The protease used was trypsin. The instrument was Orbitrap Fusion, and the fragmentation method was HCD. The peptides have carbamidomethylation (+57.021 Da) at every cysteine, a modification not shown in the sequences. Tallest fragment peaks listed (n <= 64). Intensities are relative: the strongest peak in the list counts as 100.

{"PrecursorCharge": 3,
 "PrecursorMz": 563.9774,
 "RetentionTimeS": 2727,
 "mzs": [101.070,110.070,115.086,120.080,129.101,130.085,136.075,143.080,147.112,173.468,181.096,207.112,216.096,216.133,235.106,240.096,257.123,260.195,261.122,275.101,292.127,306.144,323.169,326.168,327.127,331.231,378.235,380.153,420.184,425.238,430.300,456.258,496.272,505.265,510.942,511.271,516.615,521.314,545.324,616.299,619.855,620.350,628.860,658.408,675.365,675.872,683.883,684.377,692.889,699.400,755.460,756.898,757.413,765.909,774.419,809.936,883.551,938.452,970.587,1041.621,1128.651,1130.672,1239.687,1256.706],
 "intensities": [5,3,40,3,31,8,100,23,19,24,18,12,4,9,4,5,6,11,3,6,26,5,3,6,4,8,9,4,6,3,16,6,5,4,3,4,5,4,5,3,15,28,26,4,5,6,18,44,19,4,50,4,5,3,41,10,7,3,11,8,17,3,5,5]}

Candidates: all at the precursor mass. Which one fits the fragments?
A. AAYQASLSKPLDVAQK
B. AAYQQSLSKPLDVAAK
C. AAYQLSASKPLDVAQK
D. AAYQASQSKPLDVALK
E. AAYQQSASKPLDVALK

E

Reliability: confident, 99%
Fragment matches:
ion	m/z
Imm-Y	136.075
y7	755.460
y13-NH3++	684.377
y14++	774.419
a2	115.086
y1-H2O	129.101
y12-NH3++	620.350
y12++	628.860
int YQ	292.127
b2	143.080
y1	147.112
y13++	692.889
y13-H2O++	683.883
y11	1128.651
y4	430.300
y12-H2O++	619.855
int AY-CO	207.112
y9	970.587
y2	260.195
y15++	809.936
int SK	216.133
y7++	378.235
y3	331.231
y10	1041.621
y1-NH3	130.085
y8	883.551
int QQ	257.123
int PLD	326.168
int YQQ	420.184
y12	1256.706
y14+++	516.615
Imm-Q	101.070
int PLDVA	496.272
b3	306.144
y5	545.324
y12-NH3	1239.687
int AY	235.106
y10++	521.314
int QS	216.096
y6	658.408
y14-NH3++	765.909
int PLDV	425.238